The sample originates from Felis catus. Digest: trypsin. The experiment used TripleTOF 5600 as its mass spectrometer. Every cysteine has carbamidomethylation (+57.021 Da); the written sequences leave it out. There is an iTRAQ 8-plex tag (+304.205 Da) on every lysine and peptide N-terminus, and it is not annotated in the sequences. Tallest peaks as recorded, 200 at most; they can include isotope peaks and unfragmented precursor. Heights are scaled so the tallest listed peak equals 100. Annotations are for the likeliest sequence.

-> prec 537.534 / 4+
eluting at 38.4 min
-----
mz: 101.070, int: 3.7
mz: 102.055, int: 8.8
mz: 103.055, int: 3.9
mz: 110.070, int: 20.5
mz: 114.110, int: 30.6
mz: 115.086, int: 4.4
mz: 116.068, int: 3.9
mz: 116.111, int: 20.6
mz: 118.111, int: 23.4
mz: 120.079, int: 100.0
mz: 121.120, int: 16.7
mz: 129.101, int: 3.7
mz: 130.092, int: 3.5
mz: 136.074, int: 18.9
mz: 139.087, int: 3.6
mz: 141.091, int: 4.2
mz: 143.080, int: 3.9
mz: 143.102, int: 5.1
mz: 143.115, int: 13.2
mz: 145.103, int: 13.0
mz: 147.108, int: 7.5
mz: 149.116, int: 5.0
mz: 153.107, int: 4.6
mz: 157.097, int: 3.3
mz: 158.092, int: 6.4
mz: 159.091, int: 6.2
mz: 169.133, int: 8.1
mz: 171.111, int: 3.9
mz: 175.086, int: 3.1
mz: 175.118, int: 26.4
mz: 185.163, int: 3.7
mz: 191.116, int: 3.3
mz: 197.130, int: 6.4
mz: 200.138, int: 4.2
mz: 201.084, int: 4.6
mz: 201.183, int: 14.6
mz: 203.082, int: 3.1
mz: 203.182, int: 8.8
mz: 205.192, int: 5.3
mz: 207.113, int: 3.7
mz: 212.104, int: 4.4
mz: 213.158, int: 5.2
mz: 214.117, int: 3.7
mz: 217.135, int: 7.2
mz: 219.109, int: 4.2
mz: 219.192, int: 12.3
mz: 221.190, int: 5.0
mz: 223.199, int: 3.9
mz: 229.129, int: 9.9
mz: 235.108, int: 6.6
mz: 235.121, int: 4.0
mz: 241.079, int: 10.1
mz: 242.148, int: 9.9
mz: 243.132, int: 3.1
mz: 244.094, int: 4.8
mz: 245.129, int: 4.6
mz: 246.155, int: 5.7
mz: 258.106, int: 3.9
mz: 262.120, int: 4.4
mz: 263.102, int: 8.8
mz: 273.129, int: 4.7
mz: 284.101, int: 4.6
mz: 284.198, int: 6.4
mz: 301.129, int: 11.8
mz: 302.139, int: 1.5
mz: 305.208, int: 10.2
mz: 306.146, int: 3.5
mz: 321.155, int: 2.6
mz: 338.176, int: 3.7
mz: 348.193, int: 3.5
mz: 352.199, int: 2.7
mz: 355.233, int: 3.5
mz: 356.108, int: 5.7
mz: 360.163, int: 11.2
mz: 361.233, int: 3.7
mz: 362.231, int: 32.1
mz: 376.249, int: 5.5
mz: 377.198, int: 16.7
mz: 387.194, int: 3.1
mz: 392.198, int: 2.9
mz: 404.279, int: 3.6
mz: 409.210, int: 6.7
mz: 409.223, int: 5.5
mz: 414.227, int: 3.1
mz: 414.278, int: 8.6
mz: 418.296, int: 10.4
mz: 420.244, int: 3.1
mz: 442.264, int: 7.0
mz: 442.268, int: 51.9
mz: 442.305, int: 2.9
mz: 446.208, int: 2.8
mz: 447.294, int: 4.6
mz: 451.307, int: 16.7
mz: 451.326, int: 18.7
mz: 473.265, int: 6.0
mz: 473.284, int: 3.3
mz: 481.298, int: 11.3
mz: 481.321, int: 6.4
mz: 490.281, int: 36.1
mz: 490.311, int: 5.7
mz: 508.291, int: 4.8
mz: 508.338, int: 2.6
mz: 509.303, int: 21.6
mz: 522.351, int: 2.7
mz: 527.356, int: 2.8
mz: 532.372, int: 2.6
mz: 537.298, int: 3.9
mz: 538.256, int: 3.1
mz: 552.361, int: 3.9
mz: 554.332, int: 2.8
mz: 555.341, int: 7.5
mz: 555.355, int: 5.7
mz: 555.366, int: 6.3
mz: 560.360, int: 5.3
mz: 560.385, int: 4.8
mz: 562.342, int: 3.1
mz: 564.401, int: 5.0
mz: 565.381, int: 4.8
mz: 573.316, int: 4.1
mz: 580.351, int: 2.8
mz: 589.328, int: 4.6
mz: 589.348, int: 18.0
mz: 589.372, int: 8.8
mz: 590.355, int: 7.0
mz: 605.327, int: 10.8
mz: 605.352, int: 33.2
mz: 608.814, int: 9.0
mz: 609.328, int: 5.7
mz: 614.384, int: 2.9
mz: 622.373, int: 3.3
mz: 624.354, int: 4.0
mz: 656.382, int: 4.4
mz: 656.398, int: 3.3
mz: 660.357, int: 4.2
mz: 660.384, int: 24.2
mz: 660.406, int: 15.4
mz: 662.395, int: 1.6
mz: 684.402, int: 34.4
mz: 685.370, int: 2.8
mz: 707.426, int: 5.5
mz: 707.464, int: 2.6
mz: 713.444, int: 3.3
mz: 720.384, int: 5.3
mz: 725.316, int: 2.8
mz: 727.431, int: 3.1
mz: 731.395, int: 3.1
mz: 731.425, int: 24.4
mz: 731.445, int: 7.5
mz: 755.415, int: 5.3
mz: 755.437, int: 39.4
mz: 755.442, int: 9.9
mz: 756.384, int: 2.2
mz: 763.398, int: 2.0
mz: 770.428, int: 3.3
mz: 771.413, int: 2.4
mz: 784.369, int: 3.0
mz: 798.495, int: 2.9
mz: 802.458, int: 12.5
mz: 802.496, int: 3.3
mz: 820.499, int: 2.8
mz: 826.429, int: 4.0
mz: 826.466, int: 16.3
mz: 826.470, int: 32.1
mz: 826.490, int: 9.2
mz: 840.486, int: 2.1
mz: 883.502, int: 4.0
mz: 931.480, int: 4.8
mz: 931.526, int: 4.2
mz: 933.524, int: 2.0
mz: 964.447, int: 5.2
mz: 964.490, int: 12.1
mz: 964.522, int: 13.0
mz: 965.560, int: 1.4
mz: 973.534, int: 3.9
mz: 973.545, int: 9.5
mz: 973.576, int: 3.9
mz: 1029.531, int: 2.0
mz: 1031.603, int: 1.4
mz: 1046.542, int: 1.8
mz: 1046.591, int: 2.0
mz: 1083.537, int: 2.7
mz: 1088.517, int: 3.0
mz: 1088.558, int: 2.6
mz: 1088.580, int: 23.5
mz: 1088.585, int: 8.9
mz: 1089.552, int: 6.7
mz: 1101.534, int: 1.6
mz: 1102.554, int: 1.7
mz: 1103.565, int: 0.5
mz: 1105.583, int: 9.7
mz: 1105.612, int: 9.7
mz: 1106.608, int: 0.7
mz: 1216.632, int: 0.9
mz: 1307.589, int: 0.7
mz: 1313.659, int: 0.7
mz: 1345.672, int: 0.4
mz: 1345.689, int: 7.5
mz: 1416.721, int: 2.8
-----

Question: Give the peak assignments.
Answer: 175.118 (y1) | 246.155 (y2) | 377.198 (y3) | 490.281 (y4) | 589.348 (y5) | 660.384 (y6) | 731.425 (y7) | 802.458 (y8) | 442.268 (b1) | 555.355 (b2) | 684.402 (b3) | 755.437 (b4) | 826.470 (b5) | 973.545 (b6) | 1088.580 (b7) | 1216.632 (b8) | 608.814 (b8 2+) | 1345.689 (b9) | 1416.721 (b10) | 158.092 (y1-NH3) | 229.129 (y2-NH3) | 360.163 (y3-NH3) | 414.278 (a1) | 527.356 (a2) | 656.398 (a3) | 214.117 (int(AAA)) | 242.148 (int(AAV)) | 284.198 (int(AVL)) | 355.233 (int(AAVL)) | 101.070 (imm(Q)) | 102.055 (imm(E)) | 110.070 (imm(H)) | 114.110 (tag reporter) | 116.111 (tag reporter) | 118.111 (tag reporter) | 121.120 (tag reporter) | 590.355 (y5 isotope)

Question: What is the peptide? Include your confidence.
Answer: HIEAAFDQEAAAVLMAR
Confidence in the match: 99%
Competing matches: nothing close

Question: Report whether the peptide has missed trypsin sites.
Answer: No missed cleavages.

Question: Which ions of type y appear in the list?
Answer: y1, y2, y3, y4, y5, y6, y7 and y8.

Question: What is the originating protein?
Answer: Protein transport protein SEC23 (SEC23B, A0ABI7VWI9), residues 514 to 530.